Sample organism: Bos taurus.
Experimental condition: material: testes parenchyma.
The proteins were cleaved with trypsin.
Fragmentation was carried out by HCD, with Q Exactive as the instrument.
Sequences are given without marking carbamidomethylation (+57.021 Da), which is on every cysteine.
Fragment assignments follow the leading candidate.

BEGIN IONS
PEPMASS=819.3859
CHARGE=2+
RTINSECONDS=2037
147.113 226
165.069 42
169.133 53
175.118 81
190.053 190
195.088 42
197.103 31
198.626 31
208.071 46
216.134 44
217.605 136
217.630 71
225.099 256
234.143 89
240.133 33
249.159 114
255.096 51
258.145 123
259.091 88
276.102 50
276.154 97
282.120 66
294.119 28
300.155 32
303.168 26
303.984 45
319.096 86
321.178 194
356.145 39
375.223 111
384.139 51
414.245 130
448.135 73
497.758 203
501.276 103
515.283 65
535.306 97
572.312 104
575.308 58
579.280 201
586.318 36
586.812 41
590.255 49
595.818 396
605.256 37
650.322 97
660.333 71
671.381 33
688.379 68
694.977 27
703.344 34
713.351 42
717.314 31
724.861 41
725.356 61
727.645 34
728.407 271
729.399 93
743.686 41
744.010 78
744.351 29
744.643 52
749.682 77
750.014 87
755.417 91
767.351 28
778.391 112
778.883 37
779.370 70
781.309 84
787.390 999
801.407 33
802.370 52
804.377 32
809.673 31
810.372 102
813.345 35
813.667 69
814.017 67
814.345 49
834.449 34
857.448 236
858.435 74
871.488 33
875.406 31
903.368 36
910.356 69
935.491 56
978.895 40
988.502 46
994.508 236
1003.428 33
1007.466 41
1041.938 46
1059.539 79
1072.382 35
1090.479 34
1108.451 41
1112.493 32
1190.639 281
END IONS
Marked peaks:
  175.118 y(1)
  414.245 y(4)
  501.276 y(5)
  572.312 y(6)
  671.381 y(7)
  728.407 y(8)
  857.448 y(9)
  994.508 y(10)
  497.758 y(10)++
  1190.639 y(12)
  595.818 y(12)++
  660.333 y(13)++
  724.861 y(14)++
  190.053 b(1)
  319.096 b(2)
  448.135 b(3)
  781.309 b(6)
  910.356 b(7)
  586.812 y(12)-H2O++
  255.096 b(2)-CH4SO
  384.139 b(3)-CH4SO
  717.314 b(6)-CH4SO
  810.372 prec-H2O++
  240.133 internal PAA
  258.145 internal VAS
  356.145 internal EEP
Best hit: [+42.0106]-M[+15.9949]EEPVHEGVASPAAR
Match probability: 0.99
Next best: none
Modified residues: acetylation on the N-terminus and oxidation on M1 | Formula: C68H108N20O25S | Precursor mass error: +3.5 ppm | Intensity explained: 36% | Source protein: GRIP and coiled-coil domain containing 2 (GCC2, E1BB16) | Observed mass: 1636.757 Da | Order not shown by the fragments: P4-V5, P12-A14